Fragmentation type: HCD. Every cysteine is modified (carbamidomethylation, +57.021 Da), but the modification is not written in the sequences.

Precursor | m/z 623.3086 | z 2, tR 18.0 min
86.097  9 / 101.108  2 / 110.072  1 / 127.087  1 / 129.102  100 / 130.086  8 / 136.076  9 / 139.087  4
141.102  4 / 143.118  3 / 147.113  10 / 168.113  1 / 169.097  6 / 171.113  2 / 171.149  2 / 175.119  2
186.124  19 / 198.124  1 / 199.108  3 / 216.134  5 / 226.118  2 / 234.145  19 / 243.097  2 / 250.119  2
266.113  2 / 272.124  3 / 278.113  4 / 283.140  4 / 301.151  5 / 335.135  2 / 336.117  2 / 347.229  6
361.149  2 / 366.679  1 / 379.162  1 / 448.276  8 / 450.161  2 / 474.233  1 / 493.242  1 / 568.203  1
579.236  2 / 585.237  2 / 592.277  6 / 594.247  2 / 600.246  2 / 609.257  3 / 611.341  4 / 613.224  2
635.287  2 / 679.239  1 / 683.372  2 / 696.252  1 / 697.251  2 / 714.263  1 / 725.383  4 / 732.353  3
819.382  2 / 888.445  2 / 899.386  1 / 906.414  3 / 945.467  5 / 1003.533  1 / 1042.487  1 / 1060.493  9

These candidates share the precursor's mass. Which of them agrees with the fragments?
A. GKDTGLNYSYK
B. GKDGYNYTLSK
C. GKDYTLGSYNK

B fits best.

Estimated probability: 99%
Interpreted peaks:
129.102  y1-H2O
234.145  y2
186.124  b2
147.113  y1
1060.493  y9
136.076  imm. Y
86.097  imm. L/I
130.086  y1-NH3
448.276  y4
347.229  y3
169.097  b2-NH3
945.467  y8
301.151  b3
216.134  y2-H2O
278.113  internal YN
725.383  y6
283.140  b3-H2O
611.341  y5
361.149  internal NYT-H2O
335.135  internal GYN
450.161  internal DGYN
336.117  internal DGY
888.445  y7
101.108  imm. K
250.119  internal YN-CO
168.113  b2-H2O
379.162  internal NYT
899.386  b8
1042.487  y9-H2O